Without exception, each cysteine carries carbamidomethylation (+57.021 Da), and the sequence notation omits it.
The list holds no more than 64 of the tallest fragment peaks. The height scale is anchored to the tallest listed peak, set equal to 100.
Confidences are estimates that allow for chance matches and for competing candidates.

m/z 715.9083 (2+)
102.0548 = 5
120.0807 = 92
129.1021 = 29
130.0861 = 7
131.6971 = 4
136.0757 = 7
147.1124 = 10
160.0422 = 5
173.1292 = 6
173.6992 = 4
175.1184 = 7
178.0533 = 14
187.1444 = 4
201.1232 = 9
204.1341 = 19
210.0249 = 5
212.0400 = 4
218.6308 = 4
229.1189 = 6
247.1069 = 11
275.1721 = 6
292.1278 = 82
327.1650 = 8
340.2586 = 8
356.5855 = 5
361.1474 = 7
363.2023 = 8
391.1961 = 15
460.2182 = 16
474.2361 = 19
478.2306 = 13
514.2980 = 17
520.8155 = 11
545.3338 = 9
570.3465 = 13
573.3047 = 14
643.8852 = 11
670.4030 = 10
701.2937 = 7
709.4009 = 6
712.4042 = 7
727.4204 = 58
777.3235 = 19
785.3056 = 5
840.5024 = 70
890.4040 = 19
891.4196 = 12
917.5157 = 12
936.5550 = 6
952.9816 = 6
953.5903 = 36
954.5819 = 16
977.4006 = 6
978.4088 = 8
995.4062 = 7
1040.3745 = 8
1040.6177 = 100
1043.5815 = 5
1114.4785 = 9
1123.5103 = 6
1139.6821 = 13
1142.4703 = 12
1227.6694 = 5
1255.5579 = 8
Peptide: SGFVSIIGRPNVGK (0.99)
Modified residues: none
Molecular formula: C64H107N19O18
Calculated monoisotopic mass: 1429.8041 Da
Matched intensity: 69%
Observed mass: 1429.802 Da
Fragment matches:
1040.6177  y10+
120.0807  F immonium
292.1278  b3+
840.5024  y8+
727.4204  y7+
953.5903  y9+
129.1021  y1-H2O+
204.1341  y2+
514.2980  y5+
460.2182  b5-H2O+
391.1961  b4+
573.3047  b6-H2O+
570.3465  y11++
478.2306  b5+
1139.6821  y11+
917.5157  b9+
643.8852  y12++
520.8155  y10++
670.4030  y6+
147.1124  y1+
201.1232  int. SI
363.2023  a4+
130.0861  y1-NH3+
936.5550  y9-NH3+
173.1292  int. SI-CO
1227.6694  b12+

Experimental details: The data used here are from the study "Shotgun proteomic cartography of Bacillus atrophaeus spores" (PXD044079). The analysed material came from Bacillus atrophaeus ATCC 9372. The sample: strain: ATCC 9372; material: spores; extract: SDS-PAGE single band, trypsin digest. The proteins were cleaved with trypsin. The instrument was Q Exactive HF.